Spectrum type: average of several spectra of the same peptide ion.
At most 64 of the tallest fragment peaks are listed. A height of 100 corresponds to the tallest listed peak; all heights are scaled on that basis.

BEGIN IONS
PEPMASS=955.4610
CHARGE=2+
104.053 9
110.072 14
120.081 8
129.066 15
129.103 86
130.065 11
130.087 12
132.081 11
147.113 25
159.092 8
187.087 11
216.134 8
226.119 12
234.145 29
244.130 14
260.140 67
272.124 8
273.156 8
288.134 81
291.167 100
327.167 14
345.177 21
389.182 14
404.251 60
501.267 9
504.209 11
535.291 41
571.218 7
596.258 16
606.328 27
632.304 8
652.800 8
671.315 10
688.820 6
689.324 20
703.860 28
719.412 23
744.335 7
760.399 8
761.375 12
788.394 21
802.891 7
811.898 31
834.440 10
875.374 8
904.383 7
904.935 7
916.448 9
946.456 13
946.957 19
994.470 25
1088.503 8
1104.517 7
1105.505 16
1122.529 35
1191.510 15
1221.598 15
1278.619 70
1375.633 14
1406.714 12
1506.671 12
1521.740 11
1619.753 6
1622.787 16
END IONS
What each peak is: 147.113 is y1, 234.145 is y2, 291.167 is y3, 404.251 is y4, 535.291 is y5, 606.328 is y6, 719.412 is y7, 834.440 is y8, 994.470 is y9, 1122.529 is y10, 1221.598 is y11, 1278.619 is y12, 1406.714 is y13, 703.860 is y13^2+, 1521.740 is y14, 761.375 is y14^2+, 1622.787 is y15, 811.898 is y15^2+, 904.935 is y16^2+, 288.134 is b2, 389.182 is b3, 504.209 is b4, 632.304 is b5, 689.324 is b6, 788.394 is b7, 916.448 is b8, 1191.510 is b10, 596.258 is b10^2+, 652.800 is b11^2+, 1375.633 is b12, 1506.671 is b13, 1619.753 is b14, 129.103 is y1-H2O, 130.087 is y1-NH3, 216.134 is y2-H2O, 273.156 is y3-H2O, 1104.517 is y10-H2O, 1105.505 is y10-NH3, 802.891 is y15-H2O^2+, 671.315 is b6-H2O, 260.140 is a2, 760.399 is a7, 946.456 is prec-H2O^2+, 946.957 is prec-NH3^2+, 244.130 is int(DK), 327.167 is int(TDK-H2O), 345.177 is int(TDK), 104.053 is imm M, 159.092 is imm W
Top hit: TWTDKGVQC(cam)DLAMIGSK (prob. 99%)
Matched intensity: 89%
Bond coverage: 16 of 16
Species: Escherichia coli

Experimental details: Sample origin: Escherichia coli. Fragmentation was carried out by HCD.